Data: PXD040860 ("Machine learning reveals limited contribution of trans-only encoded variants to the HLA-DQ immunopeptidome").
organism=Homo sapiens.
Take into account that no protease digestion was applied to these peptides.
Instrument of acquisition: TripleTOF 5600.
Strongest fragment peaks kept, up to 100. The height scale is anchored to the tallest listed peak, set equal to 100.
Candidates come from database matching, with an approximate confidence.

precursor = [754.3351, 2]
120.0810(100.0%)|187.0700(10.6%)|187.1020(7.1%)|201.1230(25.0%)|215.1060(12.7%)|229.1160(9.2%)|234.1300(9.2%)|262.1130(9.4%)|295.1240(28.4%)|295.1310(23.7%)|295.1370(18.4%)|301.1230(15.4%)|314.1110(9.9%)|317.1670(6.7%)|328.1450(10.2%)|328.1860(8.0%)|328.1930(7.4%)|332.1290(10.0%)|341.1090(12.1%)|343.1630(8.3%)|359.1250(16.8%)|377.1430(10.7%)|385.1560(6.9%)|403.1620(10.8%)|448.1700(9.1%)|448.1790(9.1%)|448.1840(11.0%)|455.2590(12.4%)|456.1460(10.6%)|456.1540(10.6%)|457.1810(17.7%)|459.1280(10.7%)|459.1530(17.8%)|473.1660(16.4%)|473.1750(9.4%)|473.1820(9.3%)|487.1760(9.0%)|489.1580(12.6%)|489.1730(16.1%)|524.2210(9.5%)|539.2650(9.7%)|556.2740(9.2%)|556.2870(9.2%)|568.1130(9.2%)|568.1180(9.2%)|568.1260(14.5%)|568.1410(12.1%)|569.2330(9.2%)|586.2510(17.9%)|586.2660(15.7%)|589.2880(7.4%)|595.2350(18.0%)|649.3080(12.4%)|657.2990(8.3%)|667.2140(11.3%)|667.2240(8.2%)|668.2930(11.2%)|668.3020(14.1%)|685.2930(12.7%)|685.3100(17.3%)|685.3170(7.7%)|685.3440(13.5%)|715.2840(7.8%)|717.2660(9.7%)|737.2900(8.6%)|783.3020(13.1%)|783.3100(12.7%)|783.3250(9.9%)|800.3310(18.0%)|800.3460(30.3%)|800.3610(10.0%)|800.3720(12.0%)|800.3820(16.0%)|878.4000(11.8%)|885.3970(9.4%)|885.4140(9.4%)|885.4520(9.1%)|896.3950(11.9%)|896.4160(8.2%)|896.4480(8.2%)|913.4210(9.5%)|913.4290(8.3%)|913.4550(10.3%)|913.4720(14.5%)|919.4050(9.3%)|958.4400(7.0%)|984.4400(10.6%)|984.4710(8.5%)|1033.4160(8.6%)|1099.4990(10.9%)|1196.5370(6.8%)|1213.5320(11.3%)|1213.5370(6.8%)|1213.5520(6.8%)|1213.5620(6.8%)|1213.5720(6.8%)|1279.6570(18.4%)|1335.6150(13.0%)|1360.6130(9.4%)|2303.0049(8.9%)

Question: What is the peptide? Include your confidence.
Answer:
1. VDINNEDIADNFE | 0.99

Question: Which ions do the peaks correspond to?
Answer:
120.0810: immonium F
800.3460: b7
295.1310: y2
595.2350: y5
359.1250: internal NED
473.1660: internal NNED
215.1060: b2
783.3100: b7-NH3
341.1090: internal NED-H2O
896.3950: b8-NH3
1213.5320: b11
668.2930: b6-NH3
448.1840: internal ADNF
1099.4990: b10
377.1430: internal DNF
1360.6130: b12
556.2740: b5
984.4710: b9
343.1630: internal DIN
913.4290: b8
328.1860: b3
685.3170: b6
1196.5370: b11-NH3

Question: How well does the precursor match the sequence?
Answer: The error is +5.4 ppm, given a calculated m/z of 754.3310.